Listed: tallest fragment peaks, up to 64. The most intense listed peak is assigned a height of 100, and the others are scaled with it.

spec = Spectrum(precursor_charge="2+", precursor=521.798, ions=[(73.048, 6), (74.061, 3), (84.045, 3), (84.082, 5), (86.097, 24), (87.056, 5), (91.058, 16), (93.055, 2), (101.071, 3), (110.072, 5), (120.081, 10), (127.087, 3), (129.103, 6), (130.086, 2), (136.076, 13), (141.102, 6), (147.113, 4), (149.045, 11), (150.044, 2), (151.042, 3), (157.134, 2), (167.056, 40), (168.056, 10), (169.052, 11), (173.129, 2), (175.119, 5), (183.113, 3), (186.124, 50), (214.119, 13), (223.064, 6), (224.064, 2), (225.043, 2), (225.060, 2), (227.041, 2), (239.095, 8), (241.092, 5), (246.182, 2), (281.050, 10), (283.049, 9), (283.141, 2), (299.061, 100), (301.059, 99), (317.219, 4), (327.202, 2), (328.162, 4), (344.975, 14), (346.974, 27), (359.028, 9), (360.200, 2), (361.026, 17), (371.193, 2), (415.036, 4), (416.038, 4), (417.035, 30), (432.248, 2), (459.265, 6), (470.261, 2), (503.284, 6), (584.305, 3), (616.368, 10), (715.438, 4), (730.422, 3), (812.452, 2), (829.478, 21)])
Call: (cam)-GVNVLADAVK (65%)
Measured neutral mass: 1041.581 Da
Labelled peaks: {"84.08": "imm K-NH3", "86.10": "imm L/I", "87.06": "a(1)", "129.10": "y(1)-H2O", "130.09": "y(1)-NH3", "147.11": "y(1)", "186.12": "a(2)", "214.12": "b(2)", "246.18": "y(2)", "317.22": "y(3)", "327.20": "internal NVL", "328.16": "b(3)", "371.19": "internal LADA", "432.25": "y(4)", "503.28": "y(5)", "616.37": "y(6)", "715.44": "y(7)", "812.45": "y(8)-NH3", "829.48": "y(8)"}

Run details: Organism: Enterobacter cloacae. Conditions of this sample: strain: ATCC 23355; material: cell lysate; extract: streptavidin enrichment of click-labelled proteins. Peptides were produced with trypsin as the protease. Instrument of acquisition: Q Exactive Plus. The peak lists were processed by MaxQuant, which moves fragments of known charge to their 1+ m/z.